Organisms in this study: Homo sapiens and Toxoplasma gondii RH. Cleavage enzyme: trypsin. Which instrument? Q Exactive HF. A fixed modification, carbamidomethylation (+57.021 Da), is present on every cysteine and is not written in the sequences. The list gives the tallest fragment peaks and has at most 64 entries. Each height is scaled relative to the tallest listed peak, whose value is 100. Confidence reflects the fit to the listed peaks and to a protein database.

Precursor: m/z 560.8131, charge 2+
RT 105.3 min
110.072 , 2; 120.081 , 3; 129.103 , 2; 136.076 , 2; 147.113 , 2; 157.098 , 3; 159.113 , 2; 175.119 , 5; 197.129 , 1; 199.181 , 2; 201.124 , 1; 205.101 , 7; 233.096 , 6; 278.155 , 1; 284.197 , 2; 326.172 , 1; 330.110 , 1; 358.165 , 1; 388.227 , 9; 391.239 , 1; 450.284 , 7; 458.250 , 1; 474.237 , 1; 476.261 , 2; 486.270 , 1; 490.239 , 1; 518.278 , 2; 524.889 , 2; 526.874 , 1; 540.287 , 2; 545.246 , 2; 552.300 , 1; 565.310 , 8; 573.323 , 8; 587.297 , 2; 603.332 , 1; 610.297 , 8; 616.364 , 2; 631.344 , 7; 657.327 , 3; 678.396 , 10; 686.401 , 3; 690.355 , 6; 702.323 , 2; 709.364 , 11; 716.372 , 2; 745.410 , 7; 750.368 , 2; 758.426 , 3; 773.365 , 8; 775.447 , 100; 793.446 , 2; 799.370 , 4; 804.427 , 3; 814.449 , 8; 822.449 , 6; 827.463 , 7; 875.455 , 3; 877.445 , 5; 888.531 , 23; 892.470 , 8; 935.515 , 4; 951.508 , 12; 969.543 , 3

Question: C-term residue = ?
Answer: Arginine, R.

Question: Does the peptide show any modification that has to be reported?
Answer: None.

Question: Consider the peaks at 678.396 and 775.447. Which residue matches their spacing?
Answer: gap=97.051; residue=proline (P); residue mass=97.053

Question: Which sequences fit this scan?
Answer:
1) TMLPLDFKR: 99%

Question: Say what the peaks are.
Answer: 175.119 y1+ +R, 450.284 y3+ +FK, 565.310 y4+ +D, 678.396 y5+ +L, 775.447 y6+ +P, 388.227 y6++, 888.531 y7+ +L, 233.096 b2+ +TM, 758.426 y6-NH3+, 205.101 a2+, 552.300 precursor-NH3++, 326.172 internal-PLD, 120.081 Imm-F

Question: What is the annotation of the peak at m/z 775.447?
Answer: m/z 775.447 = y6+; the last 6 residues (PLDFKR), charge 1+.

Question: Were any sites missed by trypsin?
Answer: The number of missed sites is 1: after K8.

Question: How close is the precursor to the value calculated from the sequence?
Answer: Compared with the calculated m/z (560.8128), the error amounts to +0.5 ppm.

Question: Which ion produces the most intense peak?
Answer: What appears at m/z 775.447 is y6+, namely the last 6 residues (PLDFKR), charge 1+.